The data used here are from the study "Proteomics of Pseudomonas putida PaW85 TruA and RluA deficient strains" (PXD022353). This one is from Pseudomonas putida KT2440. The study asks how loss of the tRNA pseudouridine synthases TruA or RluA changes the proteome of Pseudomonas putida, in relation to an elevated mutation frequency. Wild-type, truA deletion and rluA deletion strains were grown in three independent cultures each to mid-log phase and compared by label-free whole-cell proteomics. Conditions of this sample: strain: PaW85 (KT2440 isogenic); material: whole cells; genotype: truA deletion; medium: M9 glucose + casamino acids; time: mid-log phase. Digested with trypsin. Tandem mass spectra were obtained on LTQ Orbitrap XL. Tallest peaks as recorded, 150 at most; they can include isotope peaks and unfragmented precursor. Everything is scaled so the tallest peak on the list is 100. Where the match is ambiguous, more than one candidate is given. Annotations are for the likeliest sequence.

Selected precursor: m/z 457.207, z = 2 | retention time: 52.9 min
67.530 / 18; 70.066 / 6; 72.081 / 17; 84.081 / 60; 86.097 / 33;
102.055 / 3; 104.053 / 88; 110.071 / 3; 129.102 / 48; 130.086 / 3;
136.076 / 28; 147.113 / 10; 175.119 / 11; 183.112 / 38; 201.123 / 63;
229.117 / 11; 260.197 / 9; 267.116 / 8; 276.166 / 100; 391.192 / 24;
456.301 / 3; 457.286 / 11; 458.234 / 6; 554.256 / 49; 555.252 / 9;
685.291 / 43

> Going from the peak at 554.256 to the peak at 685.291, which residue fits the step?
The step is 131.035; methionine (M) has residue mass 131.040 and matches it.

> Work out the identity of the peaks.
175.119: y1 | 276.166: y2 | 391.192: y3 | 554.256: y4 | 685.291: y5 | 229.117: b2 | 102.055: a1 | 201.123: a2 | 72.081: imm. V | 104.053: imm. M | 136.076: imm. Y

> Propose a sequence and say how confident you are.
EVMYDTR (99%)

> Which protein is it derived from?
Acyl-homoserine lactone acylase QuiP (quiP, Q88NU6), residues 374 to 380.